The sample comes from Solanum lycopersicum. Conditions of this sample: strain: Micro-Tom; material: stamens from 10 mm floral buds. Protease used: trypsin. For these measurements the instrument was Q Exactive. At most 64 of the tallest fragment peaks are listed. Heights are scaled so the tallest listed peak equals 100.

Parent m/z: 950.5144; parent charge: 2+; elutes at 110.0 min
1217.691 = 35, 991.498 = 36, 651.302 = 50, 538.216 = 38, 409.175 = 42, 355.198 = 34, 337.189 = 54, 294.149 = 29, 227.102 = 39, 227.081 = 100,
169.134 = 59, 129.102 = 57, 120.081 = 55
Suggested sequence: EGPVTQALLNLILEDM(ox)K - 90%
Formula: C83H142N20O28S
Precursor error: +6.3 ppm
Share of listed intensity explained: 51%
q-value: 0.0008
Measured neutral mass: 1899.014 Da
Ions assigned:
294.149 → y2 +M(ox)K
409.175 → y3 +D
538.216 → y4 +E
651.302 → y5 +L
991.498 → y8 +NLI
1217.691 → y10 +LL
129.102 → y1-H2O
355.198 → int GPVT